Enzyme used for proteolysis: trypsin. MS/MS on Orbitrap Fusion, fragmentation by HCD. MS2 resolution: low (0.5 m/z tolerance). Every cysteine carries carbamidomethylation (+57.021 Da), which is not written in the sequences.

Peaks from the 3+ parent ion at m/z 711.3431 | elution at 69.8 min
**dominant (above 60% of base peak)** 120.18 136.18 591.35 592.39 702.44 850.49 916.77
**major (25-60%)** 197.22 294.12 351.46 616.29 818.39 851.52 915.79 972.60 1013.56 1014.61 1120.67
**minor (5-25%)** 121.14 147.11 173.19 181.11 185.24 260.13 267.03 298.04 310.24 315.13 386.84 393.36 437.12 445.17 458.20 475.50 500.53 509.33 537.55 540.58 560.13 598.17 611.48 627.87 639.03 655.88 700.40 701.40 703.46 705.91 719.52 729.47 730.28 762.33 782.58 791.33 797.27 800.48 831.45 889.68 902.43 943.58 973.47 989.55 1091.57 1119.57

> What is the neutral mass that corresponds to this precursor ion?
Applying (m/z − 1.00728) × 3 yields 2131.007 Da.

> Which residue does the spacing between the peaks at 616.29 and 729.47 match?
The peaks are 113.18 apart, matching leucine or isoleucine (L/I) with residue mass 113.08.

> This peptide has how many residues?
19 residues long.

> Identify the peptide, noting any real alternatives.
GTREGDLADGFYMQPTVFK
Certainty: 99%
Also possible: none close

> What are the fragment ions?
120.18  imm F
136.18  imm Y
147.11  y1
197.22  y3++
294.12  y2
315.13  b3
393.36  y3
458.20  b9++
591.35  y5
616.29  b6
701.40  y6-H2O or a7
702.44  y12++
719.52  y6
729.47  b7
800.48  b8
850.49  y7
851.52  y7 13C
972.60  b10
973.47  b10 13C
1013.56  y8
1119.57  b11

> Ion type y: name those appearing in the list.
y1, y2, y3, y5, y6, y7, y8 and y12.

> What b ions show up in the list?
b3, b6, b7, b8, b9, b10 and b11.

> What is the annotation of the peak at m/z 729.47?
The ion b7 gives the peak at m/z 729.47; it corresponds to the first 7 residues (GTREGDL), charge 1+.

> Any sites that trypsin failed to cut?
1 found, after R3.